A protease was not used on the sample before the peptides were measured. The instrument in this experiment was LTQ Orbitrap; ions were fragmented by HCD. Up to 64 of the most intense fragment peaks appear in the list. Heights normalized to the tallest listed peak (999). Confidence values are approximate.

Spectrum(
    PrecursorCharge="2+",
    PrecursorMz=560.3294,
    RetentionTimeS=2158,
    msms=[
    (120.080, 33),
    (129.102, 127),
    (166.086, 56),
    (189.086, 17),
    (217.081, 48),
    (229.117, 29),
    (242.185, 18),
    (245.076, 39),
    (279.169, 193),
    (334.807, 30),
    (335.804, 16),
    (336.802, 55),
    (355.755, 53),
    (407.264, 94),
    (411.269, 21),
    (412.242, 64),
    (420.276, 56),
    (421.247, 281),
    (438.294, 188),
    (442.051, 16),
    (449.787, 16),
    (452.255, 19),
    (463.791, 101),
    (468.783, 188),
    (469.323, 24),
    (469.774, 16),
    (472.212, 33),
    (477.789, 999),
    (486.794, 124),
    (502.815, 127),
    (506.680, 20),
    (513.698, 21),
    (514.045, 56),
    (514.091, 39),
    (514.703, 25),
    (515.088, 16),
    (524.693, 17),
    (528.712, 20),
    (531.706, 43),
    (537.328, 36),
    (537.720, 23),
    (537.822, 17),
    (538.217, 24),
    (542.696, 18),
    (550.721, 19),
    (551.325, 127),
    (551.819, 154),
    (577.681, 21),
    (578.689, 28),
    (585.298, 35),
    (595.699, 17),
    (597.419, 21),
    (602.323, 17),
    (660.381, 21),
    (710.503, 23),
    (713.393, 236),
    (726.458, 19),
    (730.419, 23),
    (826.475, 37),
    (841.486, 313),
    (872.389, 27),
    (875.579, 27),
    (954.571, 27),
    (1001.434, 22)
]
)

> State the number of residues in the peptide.
9 amino acid residues.

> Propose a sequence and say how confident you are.
DEARIKKLF, 99%

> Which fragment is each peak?
y1 166.086 | y2 279.169 | y3 407.264 | y7 875.579 | y7^2 438.294 | y8^2 502.815 | b2 245.076 | b4 472.212 | b5 585.298 | b6 713.393 | b7 841.486 | b7^2 421.247 | b8 954.571 | b8^2 477.789 | b7-H2O^2 412.242 | b8-H2O^2 468.783 | a2 217.081 | prec-H2O^2 551.325 | prec-NH3^2 551.819 | internal-IK 242.185 | internal-ARIK 469.323 | F immonium 120.080

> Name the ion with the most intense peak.
For m/z 477.789, the assignment is b8^2: the first 8 residues (DEARIKKL), charge 2+.

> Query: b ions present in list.
b2, b4, b5, b6, b7 and b8.

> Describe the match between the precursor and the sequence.
By calculation the m/z is 560.3297, which means an error of -0.5 ppm.